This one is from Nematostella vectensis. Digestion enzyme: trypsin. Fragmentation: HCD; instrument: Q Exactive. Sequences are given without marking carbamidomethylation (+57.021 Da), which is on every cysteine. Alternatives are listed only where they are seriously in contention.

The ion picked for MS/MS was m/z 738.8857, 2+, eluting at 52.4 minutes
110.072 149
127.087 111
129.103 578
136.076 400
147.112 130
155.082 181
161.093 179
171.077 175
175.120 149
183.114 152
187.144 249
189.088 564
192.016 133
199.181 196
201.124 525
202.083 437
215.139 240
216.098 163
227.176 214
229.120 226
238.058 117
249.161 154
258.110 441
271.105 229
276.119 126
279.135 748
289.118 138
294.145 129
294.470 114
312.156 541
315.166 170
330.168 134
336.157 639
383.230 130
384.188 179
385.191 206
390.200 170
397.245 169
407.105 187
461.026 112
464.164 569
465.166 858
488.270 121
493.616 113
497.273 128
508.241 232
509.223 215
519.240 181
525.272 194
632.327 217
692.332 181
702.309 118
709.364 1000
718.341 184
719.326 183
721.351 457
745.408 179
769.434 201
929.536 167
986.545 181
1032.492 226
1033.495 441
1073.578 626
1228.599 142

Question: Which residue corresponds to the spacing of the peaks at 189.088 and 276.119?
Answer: Delta = 87.031; match: serine (S) (residue mass 87.032).

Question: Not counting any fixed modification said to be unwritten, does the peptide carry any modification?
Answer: No, none to report.

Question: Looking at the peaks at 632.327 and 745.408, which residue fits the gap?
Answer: Gap: 113.081 | Match: leucine or isoleucine (L/I) | Residue mass: 113.084

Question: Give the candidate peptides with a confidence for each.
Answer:
* STSQSGALLIENEK (confidence 99%)

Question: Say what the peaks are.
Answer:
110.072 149 ?
127.087 111 ?
129.103 578 y1-H2O
136.076 400 ?
147.112 130 y1
155.082 181 ?
161.093 179 a2
171.077 175 b2-H2O
175.120 149 ?
183.114 152 ?
187.144 249 ?
189.088 564 b2
192.016 133 ?
199.181 196 ?
201.124 525 ?
202.083 437 ?
215.139 240 ?
216.098 163 ?
227.176 214 ?
229.120 226 ?
238.058 117 ?
249.161 154 ?
258.110 441 b3-H2O
271.105 229 ?
276.119 126 b3
279.135 748 ?
289.118 138 ?
294.145 129 ?
294.470 114 ?
312.156 541 ?
315.166 170 ?
330.168 134 ?
336.157 639 ?
383.230 130 ?
384.188 179 ?
385.191 206 ?
390.200 170 y3
397.245 169 ?
407.105 187 ?
461.026 112 ?
464.164 569 ?
465.166 858 ?
488.270 121 ?
493.616 113 ?
497.273 128 ?
508.241 232 ?
509.223 215 ?
519.240 181 y4
525.272 194 ?
632.327 217 y5
692.332 181 ?
702.309 118 ?
709.364 1000 ?
718.341 184 ?
719.326 183 ?
721.351 457 ?
745.408 179 y6
769.434 201 ?
929.536 167 y8
986.545 181 y9
1032.492 226 ?
1033.495 441 ?
1073.578 626 y10
1228.599 142 ?